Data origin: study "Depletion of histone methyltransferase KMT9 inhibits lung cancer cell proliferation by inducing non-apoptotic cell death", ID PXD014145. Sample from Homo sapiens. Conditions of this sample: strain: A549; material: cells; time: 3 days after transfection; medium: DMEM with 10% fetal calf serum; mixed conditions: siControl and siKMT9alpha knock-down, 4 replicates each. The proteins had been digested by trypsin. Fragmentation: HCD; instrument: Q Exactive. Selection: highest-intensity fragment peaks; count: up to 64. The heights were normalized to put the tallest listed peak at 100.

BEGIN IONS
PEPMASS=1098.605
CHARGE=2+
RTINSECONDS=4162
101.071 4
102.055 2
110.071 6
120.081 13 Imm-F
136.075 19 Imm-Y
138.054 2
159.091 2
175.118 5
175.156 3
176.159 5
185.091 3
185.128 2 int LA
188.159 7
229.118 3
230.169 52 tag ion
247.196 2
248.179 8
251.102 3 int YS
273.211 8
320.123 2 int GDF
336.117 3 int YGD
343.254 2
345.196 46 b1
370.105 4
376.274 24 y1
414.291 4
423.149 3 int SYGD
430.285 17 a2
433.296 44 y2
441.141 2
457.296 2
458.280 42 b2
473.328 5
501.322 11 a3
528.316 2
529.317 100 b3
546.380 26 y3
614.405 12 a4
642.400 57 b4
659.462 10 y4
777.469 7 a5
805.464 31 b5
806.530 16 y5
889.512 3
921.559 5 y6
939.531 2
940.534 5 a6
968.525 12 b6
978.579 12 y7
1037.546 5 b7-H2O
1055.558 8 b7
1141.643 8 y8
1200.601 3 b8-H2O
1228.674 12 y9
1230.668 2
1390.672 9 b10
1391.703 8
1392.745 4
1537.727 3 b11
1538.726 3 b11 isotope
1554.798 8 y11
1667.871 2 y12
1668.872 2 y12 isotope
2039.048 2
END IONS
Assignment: [+229.1629]-DLAIYYSYGDFLLGK[+229.1629]
Reliability: 0.99
Modified residues: a TMT 6/10/11-plex tag on the N-terminus and a TMT 6/10/11-plex tag on K15 | Elemental formula: C100[13C]8H160N18[15N]2O28 | Calculated monoisotopic mass: 2195.1920 Da | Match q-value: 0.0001 | Protein match: 28S rRNA (cytosine(4447)-C(5))-methyltransferase (NOP2, P46087) | Observed mass: 2195.195 Da